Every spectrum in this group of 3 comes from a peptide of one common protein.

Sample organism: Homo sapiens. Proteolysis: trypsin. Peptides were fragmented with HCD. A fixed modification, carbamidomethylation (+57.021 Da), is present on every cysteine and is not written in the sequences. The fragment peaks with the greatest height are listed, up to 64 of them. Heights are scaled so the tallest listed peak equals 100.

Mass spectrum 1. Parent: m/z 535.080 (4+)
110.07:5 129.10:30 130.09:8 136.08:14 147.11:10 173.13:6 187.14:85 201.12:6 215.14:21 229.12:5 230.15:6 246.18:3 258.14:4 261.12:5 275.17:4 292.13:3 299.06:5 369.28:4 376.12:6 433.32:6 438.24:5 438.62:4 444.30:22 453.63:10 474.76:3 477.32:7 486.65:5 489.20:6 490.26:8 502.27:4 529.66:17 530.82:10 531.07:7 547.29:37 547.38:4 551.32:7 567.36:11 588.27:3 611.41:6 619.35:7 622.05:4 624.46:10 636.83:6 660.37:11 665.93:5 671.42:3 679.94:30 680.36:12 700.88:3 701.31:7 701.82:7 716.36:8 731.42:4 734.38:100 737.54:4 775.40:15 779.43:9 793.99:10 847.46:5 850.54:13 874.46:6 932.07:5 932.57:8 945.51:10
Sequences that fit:
1) LLRLKLKVEQHVELYQK - almost certain, 99%
Fragment matches: 110.07: immonium H; 129.10: y1-H2O; 130.09: y1-NH3; 136.08: immonium Y; 147.11: y1; 258.14: y2-NH3; 275.17: y2; 369.28: b6²⁺; 433.32: b7²⁺; 438.24: y3; 453.63: b11³⁺; 486.65: b12³⁺; 529.66: b13³⁺; 530.82: parent-NH3⁴⁺; 531.07: parent-NH3⁴⁺+i; 547.38: b9²⁺; 551.32: y4; 567.36: b14³⁺; 611.41: b10²⁺; 624.46: b5; 636.83: y10²⁺; 671.42: b11-NH3²⁺; 679.94: b11²⁺; 680.36: y5; 700.88: y11²⁺; 737.54: b6; 779.43: y6; 793.99: b13²⁺; 850.54: b14²⁺; 932.07: b15²⁺; 932.57: b15²⁺+i

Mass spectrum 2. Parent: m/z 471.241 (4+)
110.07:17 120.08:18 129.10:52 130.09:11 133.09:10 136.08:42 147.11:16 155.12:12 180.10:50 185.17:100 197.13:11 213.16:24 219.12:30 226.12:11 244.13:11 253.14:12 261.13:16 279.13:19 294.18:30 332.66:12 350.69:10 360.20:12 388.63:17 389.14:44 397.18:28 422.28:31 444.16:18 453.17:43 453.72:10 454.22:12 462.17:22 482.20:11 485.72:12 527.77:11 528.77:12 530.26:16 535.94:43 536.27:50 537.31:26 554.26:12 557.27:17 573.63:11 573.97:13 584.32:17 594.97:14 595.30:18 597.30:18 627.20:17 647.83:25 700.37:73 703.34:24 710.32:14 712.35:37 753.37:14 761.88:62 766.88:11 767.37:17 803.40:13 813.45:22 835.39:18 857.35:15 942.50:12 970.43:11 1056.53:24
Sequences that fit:
1) VLM[+15.9949]VETHNEIYDKFK - almost certain, 99%
Fragment matches: 110.07: immonium H; 120.08: immonium F; 129.10: y1-H2O; 130.09: y1-NH3; 136.08: immonium Y; 147.11: y1; 185.17: a2; 213.16: b2; 244.13: int(DK); 261.13: int(LM[+15.9949]); 294.18: y2; 350.69: y5²⁺; 360.20: b3; 422.28: y3; 482.20: int(ETHN); 528.77: y8²⁺; 530.26: b13³⁺; 537.31: y4; 554.26: int(YDKF); 557.27: y13³⁺; 594.97: y14³⁺; 595.30: y14³⁺+i; 597.30: y9²⁺; 647.83: y10²⁺; 700.37: y5; 703.34: y11-H2O²⁺; 712.35: y11²⁺; 753.37: y12-NH3²⁺; 761.88: y12²⁺; 803.40: y13-CH4SO²⁺; 813.45: y6; 835.39: y13²⁺; 942.50: y7; 1056.53: y8

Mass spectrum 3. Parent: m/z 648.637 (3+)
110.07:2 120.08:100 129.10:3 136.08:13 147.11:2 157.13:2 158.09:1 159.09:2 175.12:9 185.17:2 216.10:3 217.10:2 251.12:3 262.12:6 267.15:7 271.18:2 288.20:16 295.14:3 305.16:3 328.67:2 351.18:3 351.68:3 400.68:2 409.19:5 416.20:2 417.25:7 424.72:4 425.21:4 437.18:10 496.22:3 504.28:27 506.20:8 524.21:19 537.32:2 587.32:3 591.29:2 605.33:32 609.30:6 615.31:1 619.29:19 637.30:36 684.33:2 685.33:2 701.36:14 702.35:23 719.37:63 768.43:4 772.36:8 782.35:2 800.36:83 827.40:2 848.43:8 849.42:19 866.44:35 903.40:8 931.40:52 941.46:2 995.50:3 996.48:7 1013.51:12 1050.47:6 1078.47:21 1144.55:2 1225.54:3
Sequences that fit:
1) [-17.0265]-QSTHSIYMFFNTSELR - almost certain, 99%
Fragment matches: 110.07: immonium H; 120.08: immonium F; 136.08: immonium Y; 158.09: y1-NH3; 175.12: y1; 216.10: int(NT); 262.12: int(FN); 267.15: int(FF-CO); 271.18: y2-NH3; 288.20: y2; 295.14: int(FF); 351.18: y6-H2O²⁺; 351.68: y6-NH3²⁺; 400.68: b7²⁺; 409.19: a4; 417.25: y3; 424.72: y7-H2O²⁺; 425.21: y7-NH3²⁺; 437.18: b4; 496.22: a5; 504.28: y4; 506.20: b5-H2O; 524.21: b5; 587.32: y5-H2O; 605.33: y5; 609.30: a6; 619.29: b6-H2O; 637.30: b6; 701.36: y6-H2O; 702.35: y6-NH3; 719.37: y6; 772.36: a7; 782.35: b7-H2O; 800.36: b7; 848.43: y7-H2O; 849.42: y7-NH3; 866.44: y7; 903.40: a8; 931.40: b8; 995.50: y8-H2O; 996.48: y8-NH3; 1013.51: y8; 1050.47: a9; 1078.47: b9; 1144.55: y9; 1225.54: b10

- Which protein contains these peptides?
  Transforming growth factor beta-1 proprotein (TGFB1, P01137).

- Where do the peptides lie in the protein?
  VLMVETHNEIYDKFK (111-125), QSTHSIYMFFNTSELR (126-141), LLRLKLKVEQHVELYQK (157-173).

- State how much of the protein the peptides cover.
  Of 390 residues, they cover 48 (12%).